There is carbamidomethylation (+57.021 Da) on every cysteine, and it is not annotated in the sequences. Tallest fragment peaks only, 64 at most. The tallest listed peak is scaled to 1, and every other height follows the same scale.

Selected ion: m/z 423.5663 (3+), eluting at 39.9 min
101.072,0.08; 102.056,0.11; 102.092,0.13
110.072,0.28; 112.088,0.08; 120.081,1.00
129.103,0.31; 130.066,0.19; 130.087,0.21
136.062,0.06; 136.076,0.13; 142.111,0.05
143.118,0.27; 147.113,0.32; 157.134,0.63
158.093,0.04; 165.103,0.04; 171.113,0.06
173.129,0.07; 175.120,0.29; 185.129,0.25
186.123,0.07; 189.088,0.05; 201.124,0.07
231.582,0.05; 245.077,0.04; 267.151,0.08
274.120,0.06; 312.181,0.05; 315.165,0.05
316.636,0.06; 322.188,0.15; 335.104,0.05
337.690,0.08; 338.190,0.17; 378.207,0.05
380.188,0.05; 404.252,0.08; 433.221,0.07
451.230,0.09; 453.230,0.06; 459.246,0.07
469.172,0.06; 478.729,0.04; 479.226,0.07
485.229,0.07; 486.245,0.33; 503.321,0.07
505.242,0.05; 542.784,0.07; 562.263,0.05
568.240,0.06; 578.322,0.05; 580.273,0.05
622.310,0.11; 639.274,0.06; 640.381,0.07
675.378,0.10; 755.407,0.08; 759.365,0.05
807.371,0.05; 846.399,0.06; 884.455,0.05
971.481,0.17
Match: LAISEDHVASVK [99%]
Theoretical neutral mass: 1267.6772 Da
Error: -0.1 ppm
Bond coverage: 8 of 11
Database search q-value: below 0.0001
Protein's organism: Homo sapiens
Measured neutral mass: 1267.677 Da
Annotation: y1 (147.11), y4 (404.25), y5 (503.32), y6 (640.38), y7 (755.41), y7++ (378.21), y8 (884.46), y9 (971.48), y9++ (486.25), y10++ (542.78), b2 (185.13), y1-H2O (129.10), y1-NH3 (130.09), y6-NH3++ (312.18), a2 (157.13), internal SEDH (469.17), imm. E (102.06), imm. H (110.07)

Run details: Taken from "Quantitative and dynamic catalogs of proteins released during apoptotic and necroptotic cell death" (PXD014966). The biological source of the sample is Homo sapiens. Conditions of this sample: time: 3 h; method: label-free. Peptides were produced with trypsin as the protease. The data were collected using HCD fragmentation.